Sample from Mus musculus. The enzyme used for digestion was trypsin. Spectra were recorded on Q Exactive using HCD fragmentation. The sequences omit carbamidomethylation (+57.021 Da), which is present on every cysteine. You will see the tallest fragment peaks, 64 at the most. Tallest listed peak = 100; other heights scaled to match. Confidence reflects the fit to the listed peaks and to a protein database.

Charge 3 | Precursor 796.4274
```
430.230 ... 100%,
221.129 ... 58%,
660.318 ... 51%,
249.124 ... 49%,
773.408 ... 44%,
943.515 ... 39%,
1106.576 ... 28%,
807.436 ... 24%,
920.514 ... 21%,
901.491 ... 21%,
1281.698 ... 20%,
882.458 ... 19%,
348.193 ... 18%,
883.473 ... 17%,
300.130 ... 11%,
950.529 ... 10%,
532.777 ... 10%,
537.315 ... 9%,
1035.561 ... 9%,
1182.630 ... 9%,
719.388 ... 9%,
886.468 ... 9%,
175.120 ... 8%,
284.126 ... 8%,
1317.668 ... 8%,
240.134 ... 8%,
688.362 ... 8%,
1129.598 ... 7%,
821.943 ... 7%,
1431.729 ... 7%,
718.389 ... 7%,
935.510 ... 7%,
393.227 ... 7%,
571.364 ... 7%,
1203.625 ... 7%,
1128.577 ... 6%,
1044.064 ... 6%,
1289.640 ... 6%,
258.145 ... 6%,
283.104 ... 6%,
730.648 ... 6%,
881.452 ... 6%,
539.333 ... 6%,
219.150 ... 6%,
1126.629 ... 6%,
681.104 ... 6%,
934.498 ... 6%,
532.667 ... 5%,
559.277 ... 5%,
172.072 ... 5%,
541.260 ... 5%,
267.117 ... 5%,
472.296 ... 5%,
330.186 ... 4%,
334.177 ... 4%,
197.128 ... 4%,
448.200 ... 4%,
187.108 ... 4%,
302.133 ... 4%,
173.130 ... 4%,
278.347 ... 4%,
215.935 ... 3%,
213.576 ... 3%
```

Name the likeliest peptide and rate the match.
TFVFSEKPVFVYGLLTEPGEK (confident, 99%)

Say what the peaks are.
430.230,y4
221.129,a2
660.318,y6
249.124,b2
773.408,y7
943.515,y9
1106.576,y10
1281.698,b11
348.193,b3
1035.561,b9
1182.630,b10
284.126,int(EPG)
258.145,y2-H2O
559.277,y5
541.260,y5-H2O
472.296,int(KPVF)
330.186,b3-H2O
334.177,int(VFS)
197.128,int(PV)

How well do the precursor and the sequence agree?
Theory gives m/z 796.4226; the error is then +6.0 ppm.

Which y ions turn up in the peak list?
y4, y5, y6, y7, y9 and y10.

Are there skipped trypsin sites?
No missed cleavages.